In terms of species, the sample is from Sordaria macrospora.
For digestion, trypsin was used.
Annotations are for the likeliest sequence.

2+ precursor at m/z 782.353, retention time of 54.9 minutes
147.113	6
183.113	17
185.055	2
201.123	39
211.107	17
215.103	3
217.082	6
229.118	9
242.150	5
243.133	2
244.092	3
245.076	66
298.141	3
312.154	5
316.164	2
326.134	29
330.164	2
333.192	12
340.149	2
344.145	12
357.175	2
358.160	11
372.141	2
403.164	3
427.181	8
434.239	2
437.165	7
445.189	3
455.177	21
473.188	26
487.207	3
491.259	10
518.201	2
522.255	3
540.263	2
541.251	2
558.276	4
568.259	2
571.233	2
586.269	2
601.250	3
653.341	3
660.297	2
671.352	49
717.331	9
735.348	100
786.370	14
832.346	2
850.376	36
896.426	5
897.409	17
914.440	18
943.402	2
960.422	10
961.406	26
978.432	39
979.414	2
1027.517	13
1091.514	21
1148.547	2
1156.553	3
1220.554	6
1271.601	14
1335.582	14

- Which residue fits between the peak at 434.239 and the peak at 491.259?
  The spacing of 57.020 matches glycine (G), whose residue mass is 57.021.

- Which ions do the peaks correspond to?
  147.113 -> y1 +K | 333.192 -> y2 +W | 434.239 -> y3 +T | 491.259 -> y4 +G | 735.348 -> y6 +PM[Oxidation] | 850.376 -> y7 +D | 978.432 -> y8 +Q | 1091.514 -> y9 +I | 1220.554 -> y10 +E | 1335.582 -> y11 +D | 229.118 -> b2 +EV | 344.145 -> b3 +D | 473.188 -> b4 +E | 586.269 -> b5 +I | 316.164 -> y2-NH3 | 671.352 -> y6-CH4SO | 717.331 -> y6-H2O | 914.440 -> y8-CH4SO | 960.422 -> y8-H2O | 961.406 -> y8-NH3 | 1027.517 -> y9-CH4SO | 1156.553 -> y10-CH4SO | 211.107 -> b2-H2O | 326.134 -> b3-H2O | 455.177 -> b4-H2O | 568.259 -> b5-H2O | 201.123 -> a2 | 445.189 -> a4 | 558.276 -> a5 | 215.103 -> int(VD) | 217.082 -> int(DE-CO) | 242.150 -> int(IQ) | 243.133 -> int(EI) | 244.092 -> int(QD) | 245.076 -> int(DE) | 340.149 -> int(DEI-H2O) | 357.175 -> int(IQD) | 358.160 -> int(DEI) | 403.164 -> int(PM[Oxidation]GT)

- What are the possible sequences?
  EVDEIQDPM[Oxidation]GTWK, confident

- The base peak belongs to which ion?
  m/z 735.348 is identified as y6, representing the last 6 residues (PMGTWK), charge 1+.

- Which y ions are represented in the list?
  y1, y2, y3, y4, y6, y7, y8, y9, y10 and y11.